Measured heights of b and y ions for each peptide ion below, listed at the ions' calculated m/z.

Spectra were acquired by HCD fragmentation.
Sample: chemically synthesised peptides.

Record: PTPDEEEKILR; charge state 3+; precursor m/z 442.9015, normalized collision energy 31
<pre>
787.467|1.00 <y6+>
564.798|0.42 <y9++>
615.322|0.09 <y10++>
199.108|0.09 <b2+>
516.272|0.08 <y8++>
658.425|0.06 <y5+>
1031.537|0.05 <y8+>
175.119|0.05 <y1+>
458.759|0.04 <y7++>
529.382|0.04 <y4+>
401.287|0.04 <y3+>
916.510|0.02 <y7+>
288.203|0.02 <y2+>
</pre>

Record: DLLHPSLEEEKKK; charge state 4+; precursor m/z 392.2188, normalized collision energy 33
<pre>
147.113|1.00 <y1+>
544.303|0.77 <y9++>
990.547|0.33 <y8+>
240.134|0.23 <b4++>
229.118|0.22 <b2+>
408.891|0.22 <y10+++>
790.430|0.18 <y6+>
275.208|0.18 <y2+>
903.515|0.15 <y7+>
403.303|0.11 <y3+>
532.345|0.11 <y4+>
495.777|0.10 <y8++>
363.205|0.07 <y9+++>
452.261|0.06 <y7++>
479.261|0.05 <b4+>
</pre>

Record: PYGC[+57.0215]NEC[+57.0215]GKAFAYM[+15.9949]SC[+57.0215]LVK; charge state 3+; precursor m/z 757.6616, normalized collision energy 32
<pre>
147.113|1.00 <y1+>
261.123|0.98 <b2+>
1005.931|0.87 <y17++>
987.464|0.78 <y8+>
1134.532|0.74 <y9+>
606.328|0.70 <y5+>
1205.569|0.63 <y10+>
246.181|0.60 <y2+>
916.427|0.60 <y7+>
753.363|0.44 <y6+>
569.226|0.43 <b10++>
721.261|0.41 <b6+>
478.175|0.41 <b4+>
1087.462|0.41 <y18++>
318.145|0.38 <b3+>
519.296|0.37 <y4+>
938.313|0.31 <b8+>
759.811|0.29 <b13++>
359.265|0.27 <y3+>
897.405|0.27 <y15++>
977.420|0.23 <y16++>
592.218|0.23 <b5+>
678.279|0.19 <b12++>
</pre>

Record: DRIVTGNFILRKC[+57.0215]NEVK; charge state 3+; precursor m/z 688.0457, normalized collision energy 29
<pre>
908.978|1.00 <b15++>
147.113|0.84 <y1+>
246.181|0.50 <y2+>
958.512|0.35 <b16++>
756.400|0.29 <b7+>
903.468|0.20 <b8+>
844.457|0.19 <b14++>
896.001|0.18 <y15++>
839.459|0.15 <y14++>
643.372|0.14 <b11++>
707.420|0.13 <b12++>
787.435|0.11 <b13++>
789.925|0.10 <y13++>
272.135|0.10 <b2+>
642.357|0.07 <b6+>
452.238|0.07 <b8++>
585.336|0.07 <b5+>
</pre>

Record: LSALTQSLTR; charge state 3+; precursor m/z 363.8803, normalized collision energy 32
<pre>
476.283|1.00 <y4+>
175.119|0.67 <y1+>
276.167|0.49 <y2+>
389.251|0.30 <y3+>
201.123|0.25 <b2+>
604.341|0.11 <y5+>
705.389|0.09 <y6+>
</pre>

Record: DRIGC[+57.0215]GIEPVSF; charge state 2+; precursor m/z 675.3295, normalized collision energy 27
<pre>
901.420|1.00 <b8+>
253.118|0.77 <y2+>
1097.541|0.55 <b10+>
449.239|0.42 <y4+>
772.377|0.28 <b7+>
166.086|0.28 <y1+>
499.740|0.19 <b9++>
592.790|0.13 <b11++>
451.213|0.08 <b8++>
1184.573|0.07 <b11+>
578.282|0.06 <y5+>
549.274|0.05 <b10++>
602.271|0.04 <b5+>
659.293|0.03 <b6+>
386.692|0.03 <b7++>
272.135|0.03 <b2+>
385.219|0.02 <b3+>
352.187|0.02 <y3+>
442.241|0.01 <b4+>
998.472|0.01 <b9+>
1078.524|0.01 <y10+>
330.150|0.01 <b6++>
</pre>

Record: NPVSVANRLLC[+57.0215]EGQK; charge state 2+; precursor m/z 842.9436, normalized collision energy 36
<pre>
332.193|1.00 <y3+>
1374.716|0.78 <y12+>
311.171|0.57 <b3+>
1188.615|0.47 <y10+>
147.113|0.43 <y1+>
212.103|0.36 <b2+>
785.922|0.35 <y14++>
621.266|0.28 <y5+>
1117.578|0.28 <y9+>
1287.684|0.22 <y11+>
275.171|0.18 <y2+>
1064.621|0.17 <b10+>
838.453|0.15 <b8+>
1473.784|0.14 <y13+>
687.862|0.14 <y12++>
1410.716|0.13 <b13+>
461.235|0.13 <y4+>
398.203|0.13 <b4+>
734.350|0.10 <y6+>
737.396|0.06 <y13++>
951.537|0.06 <b9+>
1353.694|0.06 <b12+>
568.309|0.05 <b6+>
1003.535|0.05 <y8+>
</pre>

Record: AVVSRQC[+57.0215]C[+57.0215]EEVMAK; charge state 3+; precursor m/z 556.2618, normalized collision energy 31
<pre>
748.836|1.00 <y12++>
699.302|0.37 <y11++>
171.113|0.20 <b2+>
218.150|0.09 <y2+>
147.113|0.09 <y1+>
349.190|0.06 <y3+>
798.371|0.05 <y13++>
448.259|0.03 <y4+>
655.786|0.03 <y10++>
577.301|0.03 <y5+>
706.344|0.03 <y6+>
866.375|0.02 <y7+>
270.181|0.01 <b3+>
1026.405|0.01 <y8+>
801.404|0.01 <b7+>
513.706|0.01 <y8++>
641.373|0.01 <b6+>
610.263|0.01 <b10++>
1154.464|0.01 <y9+>
513.314|0.01 <b5+>
577.736|0.01 <y9++>
</pre>

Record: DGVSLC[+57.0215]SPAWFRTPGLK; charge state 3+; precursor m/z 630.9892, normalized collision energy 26
<pre>
810.422|1.00 <y14++>
710.364|0.52 <y12++>
766.906|0.22 <y13++>
630.348|0.16 <y11++>
272.124|0.13 <b3+>
586.832|0.10 <y10++>
173.056|0.05 <b2+>
359.156|0.05 <b4+>
1172.657|0.03 <y10+>
818.488|0.03 <y7+>
414.271|0.02 <y4+>
859.956|0.02 <y15++>
147.113|0.01 <y1+>
472.240|0.01 <b5+>
1259.690|0.01 <y11+>
1004.568|0.01 <y8+>
671.420|0.01 <y6+>
632.271|0.01 <b6+>
1075.605|0.01 <y9+>
502.787|0.01 <y8++>
159.113|0.01 <y3++>
515.319|0.01 <y5+>
260.197|0.01 <y2+>
1419.720|0.01 <y12+>
409.748|0.01 <y7++>
888.467|0.01 <y16++>
538.306|0.01 <y9++>
</pre>

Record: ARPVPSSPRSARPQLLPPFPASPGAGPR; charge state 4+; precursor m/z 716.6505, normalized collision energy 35
<pre>
879.486|1.00 <y26+++>
879.494|1.00 <y17++>
575.804|0.85 <y12++>
809.426|0.72 <y9+>
228.146|0.50 <b2+>
572.001|0.43 <b16+++>
1150.600|0.34 <y12+>
405.217|0.27 <y9++>
554.305|0.26 <y6+>
604.352|0.25 <b17+++>
685.725|0.24 <b19+++>
792.436|0.24 <b8+>
1053.548|0.24 <y11+>
175.119|0.23 <y1+>
741.755|0.17 <b21+++>
641.337|0.17 <y7+>
770.766|0.16 <b22+++>
534.306|0.14 <b15+++>
814.112|0.14 <y24+++>
636.702|0.13 <b18+++>
277.656|0.11 <y6++>
956.495|0.10 <y10+>
695.383|0.09 <b7+>
857.497|0.09 <b16++>
457.252|0.08 <y5+>
958.529|0.07 <y19++>
496.611|0.07 <b14+++>
864.810|0.07 <b26+++>
915.013|0.07 <y18++>
1028.084|0.07 <b19++>
424.267|0.06 <b4+>
723.740|0.06 <y21+++>
822.124|0.05 <b24+++>
474.772|0.05 <b9++>
631.857|0.04 <b12++>
744.413|0.04 <b14++>
321.172|0.04 <y7++>
272.172|0.03 <y2+>
</pre>

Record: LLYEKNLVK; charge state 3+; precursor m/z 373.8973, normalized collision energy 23
<pre>
447.258|1.00 <y7++>
503.800|0.61 <y8++>
730.446|0.15 <y6+>
601.403|0.13 <y5+>
147.113|0.12 <y1+>
227.175|0.09 <b2+>
473.308|0.05 <y4+>
893.509|0.04 <y7+>
246.181|0.04 <y2+>
365.727|0.03 <y6++>
761.419|0.03 <b6+>
359.265|0.02 <y3+>
301.205|0.01 <y5++>
874.503|0.01 <b7+>
519.281|0.01 <b4+>
390.239|0.01 <b3+>
647.376|0.01 <b5+>
381.213|0.01 <b6++>
237.158|0.01 <y4++>
180.136|0.01 <y3++>
</pre>

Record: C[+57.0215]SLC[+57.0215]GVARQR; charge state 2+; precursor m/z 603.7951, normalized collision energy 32
<pre>
175.119|1.00 <y1+>
248.070|0.83 <b2+>
361.154|0.51 <b3+>
1032.471|0.35 <b9+>
480.264|0.32 <y8++>
303.178|0.32 <y2+>
523.780|0.27 <y9++>
904.413|0.20 <b8+>
686.406|0.19 <y6+>
846.436|0.18 <y7+>
343.706|0.13 <y6++>
959.520|0.13 <y8+>
</pre>

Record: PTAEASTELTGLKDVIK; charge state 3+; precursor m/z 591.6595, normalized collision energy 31
<pre>
787.935|1.00 <y15++>
270.145|0.90 <b3+>
838.459|0.68 <y16++>
147.113|0.59 <y1+>
199.108|0.53 <b2+>
873.540|0.48 <y8+>
687.896|0.48 <y13++>
772.493|0.39 <y7+>
752.417|0.36 <y14++>
707.857|0.28 <b14++>
652.377|0.26 <y12++>
437.274|0.25 <y8++>
399.187|0.20 <b4+>
260.197|0.18 <y2+>
493.816|0.18 <y9++>
359.265|0.17 <y3+>
986.624|0.16 <y9+>
470.225|0.12 <b5+>
474.292|0.12 <y4+>
602.387|0.12 <y5+>
608.861|0.09 <y11++>
757.391|0.09 <b15++>
1115.667|0.09 <y10+>
1216.715|0.08 <y11+>
715.471|0.08 <y6+>
386.750|0.07 <y7++>
557.257|0.07 <b6+>
1303.747|0.07 <y12+>
658.304|0.06 <b7+>
558.337|0.05 <y10++>
1374.784|0.05 <y13+>
</pre>

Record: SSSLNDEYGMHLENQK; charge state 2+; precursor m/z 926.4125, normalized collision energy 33
<pre>
956.462|1.00 <y8+>
768.400|0.83 <y6+>
1119.525|0.75 <y9+>
518.257|0.68 <y4+>
631.341|0.59 <y5+>
389.214|0.59 <y3+>
262.103|0.48 <b3+>
1477.638|0.48 <y12+>
1363.595|0.41 <y11+>
1248.568|0.34 <y10+>
739.322|0.27 <y12++>
147.113|0.25 <y1+>
899.440|0.24 <y7+>
175.071|0.21 <b2+>
839.380|0.19 <y14++>
275.171|0.18 <y2+>
1221.484|0.17 <b11+>
795.865|0.17 <y13++>
682.301|0.15 <y11++>
604.257|0.15 <b6+>
375.187|0.13 <b4+>
1334.568|0.11 <b12+>
1463.611|0.10 <b13+>
624.788|0.09 <y10++>
1590.722|0.07 <y13+>
560.266|0.06 <y9++>
489.230|0.06 <b5+>
1577.654|0.06 <b14+>
732.309|0.06 <b13++>
882.896|0.04 <y15++>
953.385|0.03 <b9+>
</pre>